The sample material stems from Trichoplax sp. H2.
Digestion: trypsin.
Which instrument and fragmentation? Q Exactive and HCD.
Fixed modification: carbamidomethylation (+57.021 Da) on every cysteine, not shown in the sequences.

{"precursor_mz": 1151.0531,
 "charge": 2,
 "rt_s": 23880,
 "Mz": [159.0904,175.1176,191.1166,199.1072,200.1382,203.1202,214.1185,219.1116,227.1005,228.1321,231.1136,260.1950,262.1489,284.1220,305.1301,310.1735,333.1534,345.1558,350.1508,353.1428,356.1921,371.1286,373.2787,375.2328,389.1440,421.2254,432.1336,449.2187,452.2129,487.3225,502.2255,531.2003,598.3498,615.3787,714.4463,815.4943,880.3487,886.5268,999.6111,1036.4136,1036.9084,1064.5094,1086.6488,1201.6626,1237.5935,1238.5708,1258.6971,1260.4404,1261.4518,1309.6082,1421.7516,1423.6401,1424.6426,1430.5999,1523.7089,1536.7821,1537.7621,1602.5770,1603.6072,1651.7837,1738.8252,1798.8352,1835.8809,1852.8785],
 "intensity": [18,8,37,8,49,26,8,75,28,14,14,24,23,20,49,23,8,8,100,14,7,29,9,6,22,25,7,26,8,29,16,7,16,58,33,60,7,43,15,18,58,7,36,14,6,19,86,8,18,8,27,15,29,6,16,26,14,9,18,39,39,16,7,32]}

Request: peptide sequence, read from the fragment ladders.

Taking the precursor at m/z 1151.0531 with its charge of 2+, we get a neutral mass of 2300.092 Da.

y series | from C-terminus | start H2O + H+ (19.018):
y2 260.1950: +241.1772 = possibly K + L/I (order not shown)
y3 373.2787: +113.0837 = L/I
y4 487.3225: +114.0438 = N
y5 615.3787: +128.0562 = Q
y6 714.4463: +99.0676 = V
y7 815.4943: +101.0480 = T
y8 886.5268: +71.0325 = A
y9 999.6111: +113.0843 = L/I
y10 1086.6488: +87.0377 = S
y11 1201.6626: +115.0138 = D
y12 1258.6971: +57.0345 = G
y13 1421.7516: +163.0545 = Y
y14 1536.7821: +115.0305 = D
y16 1738.8252: +202.0431 = possibly D + S (order not shown)
y17 1852.8785: +114.0533 = N
From the final y ion to the whole peptide (MH+): 448.22 = an unassigned stretch

Take a proton (1.007) as the start and read the b series from the N-terminus:
b2 219.1116: +218.1043 = possibly A + F (order not shown)
b3 350.1508: +131.0392 = M
b4 449.2187: +99.0679 = V
b(n) 880.3487: +431.1300 = an unassigned stretch

Partial sequence: [218.1043 Da]MVN[202.0431 Da]DYGDSLATVQNL[241.1772 Da]. Each L may be isoleucine.

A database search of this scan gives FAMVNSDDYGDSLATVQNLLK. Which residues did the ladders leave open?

FA accounts for the 218.1043 gap (calc. 218.106).
SD accounts for the 202.0431 gap (calc. 202.059).
LK accounts for the 241.1772 gap (calc. 241.179).
Calculated mass 2300.099 Da; observed 2300.092 Da.

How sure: very high
Annotation: b3 at 350.1508, y12 at 1258.6971, b2 at 219.1116, y7 at 815.4943, y5 at 615.3787, internal VQ-CO at 200.1382, y8 at 886.5268, y16 at 1738.8252, a2 at 191.1166, y10 at 1086.6488, y6 at 714.4463, y17 at 1852.8785, y4 at 487.3225, y13 at 1421.7516, b4 at 449.2187, y14 at 1536.7821, internal MV-CO at 203.1202, a4 at 421.2254, y2 at 260.1950, y5-NH3 at 598.3498, y9 at 999.6111, internal MV at 231.1136, internal VQ at 228.1321, y11 at 1201.6626, y3 at 373.2787, internal MVN at 345.1558, internal VN at 214.1185, internal NSDD at 432.1336, internal QNL at 356.1921, b8 at 880.3487